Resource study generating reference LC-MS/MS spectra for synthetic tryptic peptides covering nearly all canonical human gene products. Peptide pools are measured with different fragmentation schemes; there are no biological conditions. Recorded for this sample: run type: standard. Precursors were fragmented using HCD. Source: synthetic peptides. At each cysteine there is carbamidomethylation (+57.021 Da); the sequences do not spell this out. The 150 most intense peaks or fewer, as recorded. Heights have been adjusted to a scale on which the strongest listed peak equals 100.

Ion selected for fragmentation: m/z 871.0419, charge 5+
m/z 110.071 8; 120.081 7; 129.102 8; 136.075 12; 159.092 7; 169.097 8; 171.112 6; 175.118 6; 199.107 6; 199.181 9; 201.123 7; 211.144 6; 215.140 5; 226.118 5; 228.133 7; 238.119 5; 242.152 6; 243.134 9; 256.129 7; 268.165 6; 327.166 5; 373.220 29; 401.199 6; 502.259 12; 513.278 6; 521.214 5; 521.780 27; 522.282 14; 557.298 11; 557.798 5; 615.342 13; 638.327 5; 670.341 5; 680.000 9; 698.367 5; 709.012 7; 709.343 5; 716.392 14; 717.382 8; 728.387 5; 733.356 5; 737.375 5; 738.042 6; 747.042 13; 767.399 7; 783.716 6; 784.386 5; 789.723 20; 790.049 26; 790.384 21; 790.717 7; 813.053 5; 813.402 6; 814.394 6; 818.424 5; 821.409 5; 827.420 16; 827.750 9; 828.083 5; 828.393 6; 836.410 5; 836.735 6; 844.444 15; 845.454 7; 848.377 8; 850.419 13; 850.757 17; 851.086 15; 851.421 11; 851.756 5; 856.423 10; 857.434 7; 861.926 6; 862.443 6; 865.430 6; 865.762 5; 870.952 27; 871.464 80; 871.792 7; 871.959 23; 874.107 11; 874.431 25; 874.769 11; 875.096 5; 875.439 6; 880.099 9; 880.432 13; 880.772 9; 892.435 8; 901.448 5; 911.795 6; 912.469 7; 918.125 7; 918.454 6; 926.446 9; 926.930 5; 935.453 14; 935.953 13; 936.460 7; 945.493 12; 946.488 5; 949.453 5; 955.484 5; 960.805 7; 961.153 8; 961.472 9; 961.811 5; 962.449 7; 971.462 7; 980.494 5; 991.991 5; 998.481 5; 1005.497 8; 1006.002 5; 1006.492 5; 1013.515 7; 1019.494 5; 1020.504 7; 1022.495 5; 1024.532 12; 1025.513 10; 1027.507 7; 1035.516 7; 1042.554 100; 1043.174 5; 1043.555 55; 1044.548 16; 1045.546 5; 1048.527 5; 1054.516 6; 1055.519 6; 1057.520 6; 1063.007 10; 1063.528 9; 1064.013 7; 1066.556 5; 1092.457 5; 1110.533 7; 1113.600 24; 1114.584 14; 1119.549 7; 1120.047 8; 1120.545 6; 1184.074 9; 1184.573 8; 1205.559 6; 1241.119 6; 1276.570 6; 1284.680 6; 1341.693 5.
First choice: RMNSLMDEDIAHKQISPASIELSALEMGGLAPTQTLEPTR - 99%
PTMs: none
Formula: C184H308N52O63S3
Monoisotopic mass: 4350.1658 Da
Error: +1.7 ppm
Intensity explained: 49%
Bonds covered: 23 of 39
Order not shown by the fragments: R1-M6, E8-D9, I10-A11, H12-Q14, I15-S16, P17-A18, L25-E26, M27-L30, P38-T39
Fragment matches: immonium H at 110.071, internal PA at 169.097, internal GL at 171.112, y1 at 175.118, internal PT at 199.107, internal SL at 201.123, internal TL at 215.140, internal GGL at 228.133, internal SPA-H2O at 238.119, internal QI at 242.152, internal IE at 243.134, internal SPA at 256.129, internal PTQ at 327.166, y3 at 373.220, internal ASIE at 401.199, y4 at 502.259, y9^2 at 521.780, y9^2 13C at 522.282, y10^2 at 557.298, y10^2 13C at 557.798, y5 at 615.342, internal PTQTLE at 670.341, b18^3 at 680.000, b19^3 at 709.012, b19^3 13C at 709.343, y6 at 716.392, b6 at 733.356, b21^3 at 789.723, b22^3 at 827.420, b22^3 13C at 827.750, b22^3 13C2 at 828.083, y7 at 844.444, y7 13C at 845.454, b7 at 848.377, b23^3 at 856.423, b24^3 at 880.099, b24^3 13C at 880.432, b24^3 13C2 at 880.772, b16-H2O^2 at 926.446, b16-NH3^2 at 926.930, b16^2 at 935.453, b16^2 13C at 935.953, b16^2 13C2 at 936.460, y8 at 945.493, b26^3 at 960.805, b18^2 at 1019.494, y9-H2O at 1024.532, y9-NH3 at 1025.513, y9 at 1042.554, y9 13C at 1043.555, y20-H2O^2 at 1048.527, b19-NH3^2 at 1054.516, b19^2 at 1063.007, b9 at 1092.457, b20-H2O^2 at 1110.533, y10 at 1113.600, b20^2 at 1119.549, b20^2 13C at 1120.047, b20^2 13C2 at 1120.545, b21^2 at 1184.074, b21^2 13C at 1184.573, b11 at 1276.570, y26^2 at 1341.693